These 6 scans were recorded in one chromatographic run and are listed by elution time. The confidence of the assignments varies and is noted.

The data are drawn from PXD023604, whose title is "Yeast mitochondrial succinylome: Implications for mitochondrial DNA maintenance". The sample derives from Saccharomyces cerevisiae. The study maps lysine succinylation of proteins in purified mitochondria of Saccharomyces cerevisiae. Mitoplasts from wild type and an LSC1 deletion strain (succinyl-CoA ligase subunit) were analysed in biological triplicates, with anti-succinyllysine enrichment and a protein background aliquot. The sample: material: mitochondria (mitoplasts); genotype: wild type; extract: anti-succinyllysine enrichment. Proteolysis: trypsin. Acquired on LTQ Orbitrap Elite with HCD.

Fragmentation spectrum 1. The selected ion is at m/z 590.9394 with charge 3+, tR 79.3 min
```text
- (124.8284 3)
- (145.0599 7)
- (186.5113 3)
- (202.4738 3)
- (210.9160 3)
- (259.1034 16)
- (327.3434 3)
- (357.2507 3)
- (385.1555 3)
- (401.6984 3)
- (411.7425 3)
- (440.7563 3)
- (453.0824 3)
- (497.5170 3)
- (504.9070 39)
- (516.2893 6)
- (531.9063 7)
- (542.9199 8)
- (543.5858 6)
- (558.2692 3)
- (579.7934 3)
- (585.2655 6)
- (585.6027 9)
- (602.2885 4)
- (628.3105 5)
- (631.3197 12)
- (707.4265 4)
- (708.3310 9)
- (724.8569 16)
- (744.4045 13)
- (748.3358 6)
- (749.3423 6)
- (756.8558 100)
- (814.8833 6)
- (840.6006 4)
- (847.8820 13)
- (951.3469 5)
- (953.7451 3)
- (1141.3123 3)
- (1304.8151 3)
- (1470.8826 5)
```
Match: SGNPC[Carbamidomethyl]NM[Oxidation]HLLDLNNR [0.99]
Annotated peaks: b2 (145.0599), b3 (259.1034), y12³⁺ (504.9070), y4 (516.2893), y13³⁺ (542.9199), precursor-NH3³⁺ (585.2655), precursor-NH3³⁺+i (585.6027), y10²⁺ (628.3105), y5 (631.3197), y11²⁺ (708.3310), y12-CH4SO²⁺ (724.8569), y6 (744.4045), y12-NH3²⁺ (748.3358), y12²⁺ (756.8558)

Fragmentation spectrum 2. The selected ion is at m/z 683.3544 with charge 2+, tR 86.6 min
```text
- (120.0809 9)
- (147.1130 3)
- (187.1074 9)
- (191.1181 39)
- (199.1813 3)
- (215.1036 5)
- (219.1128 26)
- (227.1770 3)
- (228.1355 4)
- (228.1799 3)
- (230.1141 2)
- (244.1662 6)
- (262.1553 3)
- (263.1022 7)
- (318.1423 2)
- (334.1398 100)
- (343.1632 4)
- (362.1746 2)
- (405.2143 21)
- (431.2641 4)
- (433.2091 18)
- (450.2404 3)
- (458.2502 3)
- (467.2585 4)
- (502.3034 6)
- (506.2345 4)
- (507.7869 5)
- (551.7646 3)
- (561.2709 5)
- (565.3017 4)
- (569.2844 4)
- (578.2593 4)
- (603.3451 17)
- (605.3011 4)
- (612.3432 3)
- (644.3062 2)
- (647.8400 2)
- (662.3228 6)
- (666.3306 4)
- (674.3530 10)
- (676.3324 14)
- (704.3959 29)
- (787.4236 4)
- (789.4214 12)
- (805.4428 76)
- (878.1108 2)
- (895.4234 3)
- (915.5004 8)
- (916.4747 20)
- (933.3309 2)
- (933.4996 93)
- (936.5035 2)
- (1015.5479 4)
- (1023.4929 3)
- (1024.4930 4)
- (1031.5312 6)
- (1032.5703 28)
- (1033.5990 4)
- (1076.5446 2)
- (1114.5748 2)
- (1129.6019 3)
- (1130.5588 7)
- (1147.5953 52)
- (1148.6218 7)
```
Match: AFDVQTTTANGIK [0.99]
Annotated peaks: imm F (120.0809), y1 (147.1130), internal DV-CO (187.1074), a2 (191.1181), internal DV (215.1036), b2 (219.1128), internal VQ (228.1355), internal QT (230.1141), internal FD (263.1022), b3 (334.1398), internal DVQ (343.1632), internal FDV (362.1746), a4 (405.2143), y4 (431.2641), b4 (433.2091), y9-H2O²⁺ (458.2502), y9²⁺ (467.2585), y5 (502.3034), y10-H2O²⁺ (507.7869), b5 (561.2709), y11-H2O²⁺ (565.3017), y6 (603.3451), b6-H2O (644.3062), y12²⁺ (647.8400), b6 (662.3228), precursor-H2O²⁺ (674.3530), y7 (704.3959), y8-H2O (787.4236), y8 (805.4428), y9-H2O (915.5004), y9-NH3 (916.4747), y9 (933.4996), y10-NH3 (1015.5479), y10 (1032.5703), y11-H2O (1129.6019), y11-NH3 (1130.5588), y11 (1147.5953)

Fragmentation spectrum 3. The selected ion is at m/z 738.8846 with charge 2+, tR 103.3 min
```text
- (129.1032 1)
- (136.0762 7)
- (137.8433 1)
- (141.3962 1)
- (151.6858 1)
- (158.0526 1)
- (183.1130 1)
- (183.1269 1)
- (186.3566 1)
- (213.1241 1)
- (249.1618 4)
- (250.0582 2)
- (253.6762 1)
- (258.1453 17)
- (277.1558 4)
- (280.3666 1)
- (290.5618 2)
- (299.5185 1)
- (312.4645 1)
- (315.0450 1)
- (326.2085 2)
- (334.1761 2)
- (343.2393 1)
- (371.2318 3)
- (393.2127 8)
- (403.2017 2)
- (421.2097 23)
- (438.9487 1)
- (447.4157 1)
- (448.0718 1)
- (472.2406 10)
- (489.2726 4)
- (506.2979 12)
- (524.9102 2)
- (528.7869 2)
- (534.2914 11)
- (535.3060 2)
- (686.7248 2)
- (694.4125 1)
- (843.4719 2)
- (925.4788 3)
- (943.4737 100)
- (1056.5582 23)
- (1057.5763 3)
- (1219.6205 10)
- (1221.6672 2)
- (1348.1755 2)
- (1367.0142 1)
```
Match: SGLYLPEK[Succinyl]NVEK [0.40]
Annotated peaks: y1-H2O (129.1032), imm Y (136.0762), internal LY-CO (249.1618), b3 (258.1453), internal LY (277.1558), internal GLY (334.1761), a4 (393.2127), b4-H2O (403.2017), b4 (421.2097), y7²⁺ (472.2406), y4 (489.2726), a5 (506.2979), y8²⁺ (528.7869), b5 (534.2914), y7 (943.4737), y8 (1056.5582), y9 (1219.6205)

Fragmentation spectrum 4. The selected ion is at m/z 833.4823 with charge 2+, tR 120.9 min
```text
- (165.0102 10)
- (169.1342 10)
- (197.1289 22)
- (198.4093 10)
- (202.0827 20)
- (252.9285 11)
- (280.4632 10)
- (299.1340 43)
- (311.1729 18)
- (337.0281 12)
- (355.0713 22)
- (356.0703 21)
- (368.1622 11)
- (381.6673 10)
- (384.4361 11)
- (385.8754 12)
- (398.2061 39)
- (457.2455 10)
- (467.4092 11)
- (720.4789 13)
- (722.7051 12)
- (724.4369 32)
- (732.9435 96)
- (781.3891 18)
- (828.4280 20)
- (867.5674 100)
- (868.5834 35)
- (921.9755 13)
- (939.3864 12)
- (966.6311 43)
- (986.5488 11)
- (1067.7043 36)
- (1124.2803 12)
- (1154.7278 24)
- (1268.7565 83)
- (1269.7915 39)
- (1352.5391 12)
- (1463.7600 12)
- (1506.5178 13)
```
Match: SNPVNSTVPIVAQVLK [0.90]
Annotated peaks: internal PV-CO (169.1342), internal PV (197.1289), b2 (202.0827), b3 (299.1340), internal NPV (311.1729), b4 (398.2061), y14-NH3²⁺ (724.4369), y14²⁺ (732.9435), b8-H2O (781.3891), y8 (867.5674), y9 (966.6311), y11 (1154.7278), y12 (1268.7565)

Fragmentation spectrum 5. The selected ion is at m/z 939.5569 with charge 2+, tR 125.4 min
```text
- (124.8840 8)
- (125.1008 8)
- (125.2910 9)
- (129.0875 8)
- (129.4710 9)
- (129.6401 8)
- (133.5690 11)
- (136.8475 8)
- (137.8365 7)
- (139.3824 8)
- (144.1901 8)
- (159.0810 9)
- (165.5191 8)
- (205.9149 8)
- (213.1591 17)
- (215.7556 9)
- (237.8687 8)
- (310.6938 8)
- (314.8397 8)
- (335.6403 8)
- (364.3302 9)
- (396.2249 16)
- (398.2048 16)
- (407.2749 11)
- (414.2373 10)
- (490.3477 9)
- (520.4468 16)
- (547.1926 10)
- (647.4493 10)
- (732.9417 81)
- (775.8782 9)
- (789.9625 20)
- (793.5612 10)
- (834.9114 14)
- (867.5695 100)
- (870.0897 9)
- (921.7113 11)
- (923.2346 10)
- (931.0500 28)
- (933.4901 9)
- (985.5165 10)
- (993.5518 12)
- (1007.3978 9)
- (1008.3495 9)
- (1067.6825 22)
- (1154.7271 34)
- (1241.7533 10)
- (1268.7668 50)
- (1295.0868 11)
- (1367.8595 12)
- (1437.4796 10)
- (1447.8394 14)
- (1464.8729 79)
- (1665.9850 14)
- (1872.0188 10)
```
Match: VISNPVNSTVPIVAQVLK [0.90]
Annotated peaks: b2 (213.1591), b4-H2O (396.2249), internal SNPV (398.2048), b4 (414.2373), y14²⁺ (732.9417), y15²⁺ (789.9625), y8 (867.5695), precursor-NH3²⁺ (931.0500), b10-H2O (993.5518), y10 (1067.6825), y11 (1154.7271), y12 (1268.7668), y14-NH3 (1447.8394), y14 (1464.8729), y16 (1665.9850)

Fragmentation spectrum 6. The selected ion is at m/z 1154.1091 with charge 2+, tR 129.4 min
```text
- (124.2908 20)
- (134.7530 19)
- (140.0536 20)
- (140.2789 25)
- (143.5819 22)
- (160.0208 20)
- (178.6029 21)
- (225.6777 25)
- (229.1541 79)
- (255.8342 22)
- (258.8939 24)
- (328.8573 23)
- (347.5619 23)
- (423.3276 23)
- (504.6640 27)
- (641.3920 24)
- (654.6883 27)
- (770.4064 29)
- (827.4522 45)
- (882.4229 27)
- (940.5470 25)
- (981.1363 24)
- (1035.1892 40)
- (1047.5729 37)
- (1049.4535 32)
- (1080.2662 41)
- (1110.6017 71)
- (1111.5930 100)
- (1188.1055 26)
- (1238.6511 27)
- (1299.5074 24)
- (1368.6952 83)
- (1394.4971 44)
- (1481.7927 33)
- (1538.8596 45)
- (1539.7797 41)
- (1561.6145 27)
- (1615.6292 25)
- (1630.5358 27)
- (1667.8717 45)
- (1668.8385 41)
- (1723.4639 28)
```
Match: TLLEAIDAIEQPSRPTDK[Succinyl]PL [0.40]
Annotated peaks: y2 (229.1541), b6 (641.3920), y6 (770.4064), b8 (827.4522), b9 (940.5470), y9 (1110.6017), y10 (1238.6511)